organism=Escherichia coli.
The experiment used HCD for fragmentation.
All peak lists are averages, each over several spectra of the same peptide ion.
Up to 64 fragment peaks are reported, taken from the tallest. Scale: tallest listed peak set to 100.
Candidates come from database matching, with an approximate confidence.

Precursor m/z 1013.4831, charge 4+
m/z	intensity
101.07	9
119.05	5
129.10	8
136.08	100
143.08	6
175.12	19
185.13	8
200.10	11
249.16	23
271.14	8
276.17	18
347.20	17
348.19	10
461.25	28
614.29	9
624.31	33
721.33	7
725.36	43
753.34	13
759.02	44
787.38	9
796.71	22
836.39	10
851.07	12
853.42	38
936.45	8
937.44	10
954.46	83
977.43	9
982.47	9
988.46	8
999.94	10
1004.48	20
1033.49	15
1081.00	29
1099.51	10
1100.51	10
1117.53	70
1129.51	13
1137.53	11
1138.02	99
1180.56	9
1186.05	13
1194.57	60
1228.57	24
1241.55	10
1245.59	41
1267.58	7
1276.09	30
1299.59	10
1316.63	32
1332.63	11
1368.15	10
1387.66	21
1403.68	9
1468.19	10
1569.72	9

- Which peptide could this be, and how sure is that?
  YIGN[+0.9840]GDRAETYTGGLKYDANNIYLAAQYTQTYNATR, firm, 99%

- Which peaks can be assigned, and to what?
  y1 +R 175.12, y2 +T 276.17, y3 +A 347.20, y4 +N 461.25, y5 +Y 624.31, y6 +T 725.36, y7 +Q 853.42, y8 +T 954.46, y9 +Y 1117.53, y10 +Q 1245.59, y11 +A 1316.63, y12 +A 1387.66, b9 977.43, b11 +TY 1241.55, b15 1569.72, b18++ +KYD 988.46, b20++ +AN 1081.00, b21++ +N 1138.02, b21+++ 759.02, b22++ +I 1194.57, b22+++ 796.71, b23++ +Y 1276.09, b23+++ 851.07, b24++ +L 1332.63, b25++ +A 1368.15, b26++ +A 1403.68, y7-NH3 836.39, y8-H2O 936.45, y9-H2O 1099.51, y9-NH3 1100.51, y10-H2O++ 614.29, y11-NH3 1299.59, b21-NH3++ 1129.51, b22-NH3++ 1186.05, b23-NH3++ 1267.58, a2 249.16, int(AA) 143.08, int(LA) 185.13, int(AQ) 200.10, int(AAQ) 271.14, int(YLA) 348.19, Q immonium 101.07, Y immonium 136.08